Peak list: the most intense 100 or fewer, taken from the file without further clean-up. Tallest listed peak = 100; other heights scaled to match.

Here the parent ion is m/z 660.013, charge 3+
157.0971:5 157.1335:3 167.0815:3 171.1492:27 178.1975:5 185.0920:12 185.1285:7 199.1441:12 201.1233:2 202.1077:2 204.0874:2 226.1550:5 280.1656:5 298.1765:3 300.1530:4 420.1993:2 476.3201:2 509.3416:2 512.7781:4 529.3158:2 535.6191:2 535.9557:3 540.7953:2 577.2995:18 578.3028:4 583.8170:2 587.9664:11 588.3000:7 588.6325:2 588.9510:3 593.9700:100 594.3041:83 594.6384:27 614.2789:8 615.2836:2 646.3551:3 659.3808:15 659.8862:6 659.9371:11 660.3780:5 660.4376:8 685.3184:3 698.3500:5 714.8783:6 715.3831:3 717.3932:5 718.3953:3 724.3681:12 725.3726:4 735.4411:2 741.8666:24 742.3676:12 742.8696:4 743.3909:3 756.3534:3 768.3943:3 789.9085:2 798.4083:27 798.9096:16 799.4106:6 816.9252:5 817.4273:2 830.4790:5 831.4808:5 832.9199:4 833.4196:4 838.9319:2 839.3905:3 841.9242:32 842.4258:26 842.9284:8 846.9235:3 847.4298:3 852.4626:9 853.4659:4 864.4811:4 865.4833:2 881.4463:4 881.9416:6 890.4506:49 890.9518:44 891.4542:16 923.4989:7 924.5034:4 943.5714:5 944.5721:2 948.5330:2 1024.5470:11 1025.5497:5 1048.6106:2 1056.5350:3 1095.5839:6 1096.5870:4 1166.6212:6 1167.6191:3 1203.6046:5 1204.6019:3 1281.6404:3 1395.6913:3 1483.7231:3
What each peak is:
* 577.2995 = y5
* 724.3681 = y6 +F
* 852.4626 = y7 +K
* 923.4989 = y8 +A
* 1024.5470 = y9 +T
* 512.7781 = y9^2
* 1095.5839 = y10 +A
* 1166.6212 = y11 +A
* 583.8170 = y11^2
* 1281.6404 = y12 +D
* 1395.6913 = y13 +N
* 698.3500 = y13^2
* 741.8666 = y14^2 +S
* 798.4083 = y15^2 +L
* 841.9242 = y16^2 +S
* 890.4506 = y17^2 +P
* 593.9700 = y17^3
* 199.1441 = b2 +VV
* 832.9199 = y16-H2O^2
* 881.4463 = y17-H2O^2
* 881.9416 = y17-NH3^2
* 171.1492 = a2
* 157.0971 = int. PS-CO
* 167.0815 = int. PS-H2O
* 185.0920 = int. PS
* 201.1233 = int. SL
* 226.1550 = int. PK
* 280.1656 = int. PSL-H2O
* 298.1765 = int. PSL
* 614.2789 = int. PSLSND
* 578.3028 = y5 M+1
* 594.3041 = y17^3 M+1
* 594.6384 = y17^3 M+2
* 615.2836 = int. PSLSND M+1
* 725.3726 = y6 M+1
* 742.3676 = y14^2 M+1
* 742.8696 = y14^2 M+2
* 798.9096 = y15^2 M+1
* 799.4106 = y15^2 M+2
* 833.4196 = y16-H2O^2 M+1
* 842.4258 = y16^2 M+1
* 842.9284 = y16^2 M+2
* 853.4659 = y7 M+1
* 890.9518 = y17^2 M+1
* 891.4542 = y17^2 M+2
* 924.5034 = y8 M+1
* 1025.5497 = y9 M+1
* 1096.5870 = y10 M+1
* 1167.6191 = y11 M+1
Best candidate: VVPSLSNDAATAKFPKGFE
ID confidence: secure, 99%
Calculated monoisotopic mass: 1977.0207 Da
Matched intensity: 77%
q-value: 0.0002
Protein: Peroxiredoxin (PHYPA_025399, A9S0X9)
Position in protein: 184-202
Measured neutral mass: 1977.017 Da
Order not fixed by the main ion series: P15-E19

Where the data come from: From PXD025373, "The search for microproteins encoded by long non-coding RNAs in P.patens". Organism of origin: Physcomitrium patens. Sample conditions: material: gametophore; extract: endogenous peptides. These peptides were analyzed without prior protease digestion. MS instrument: Q Exactive HF | fragmentation: HCD.